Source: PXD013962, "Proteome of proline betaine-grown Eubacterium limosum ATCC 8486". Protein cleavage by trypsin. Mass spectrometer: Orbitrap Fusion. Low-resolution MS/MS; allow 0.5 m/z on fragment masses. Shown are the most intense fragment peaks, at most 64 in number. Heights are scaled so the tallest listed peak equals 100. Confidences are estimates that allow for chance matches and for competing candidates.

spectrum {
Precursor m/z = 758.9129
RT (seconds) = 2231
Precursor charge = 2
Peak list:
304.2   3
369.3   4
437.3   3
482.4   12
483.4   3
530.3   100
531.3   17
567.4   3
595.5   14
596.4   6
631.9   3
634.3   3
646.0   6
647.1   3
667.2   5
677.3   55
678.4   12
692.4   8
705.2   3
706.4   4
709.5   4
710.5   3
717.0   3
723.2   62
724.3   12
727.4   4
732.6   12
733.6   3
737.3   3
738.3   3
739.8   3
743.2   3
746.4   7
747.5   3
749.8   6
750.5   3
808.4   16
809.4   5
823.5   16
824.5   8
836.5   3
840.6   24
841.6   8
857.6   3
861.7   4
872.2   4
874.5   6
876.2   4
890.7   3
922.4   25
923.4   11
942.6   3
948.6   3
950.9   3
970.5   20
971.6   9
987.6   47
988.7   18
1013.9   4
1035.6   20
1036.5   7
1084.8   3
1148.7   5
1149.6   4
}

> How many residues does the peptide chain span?
Peptide length = 13 residues.

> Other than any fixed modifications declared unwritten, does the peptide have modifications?
None to report.

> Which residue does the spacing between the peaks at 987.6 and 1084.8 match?
The match is proline (P): gap 97.2, residue mass 97.1.

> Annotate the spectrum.
y2+ +ER (304.2); y4+ +PE (530.3); y5+ +F (677.3); y6+ +M (808.4); y7+ +N (922.4); y8+ +L (1035.6); y9+ +L (1148.7); b4+ (369.3); b5+ +L (482.4); b6+ +L (595.5); b7+ +N (709.5); b8+ +M (840.6); b9+ +F (987.6); b10+ +P (1084.8); b7-NH3+ (692.4); b8-NH3+ (823.5); b9-NH3+ (970.5); a6+ (567.4); b5+ M+1 (483.4); y4+ M+1 (531.3); b6+ M+1 (596.4); y5+ M+1 (678.4); y6+ M+1 (809.4); b8-NH3+ M+1 (824.5); b8+ M+1 (841.6); y7+ M+1 (923.4); b9-NH3+ M+1 (971.6); b9+ M+1 (988.7); y8+ M+1 (1036.5); y9+ M+1 (1149.6)

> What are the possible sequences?
LAALLLNMFPEER 99%

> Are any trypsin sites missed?
Zero missed sites.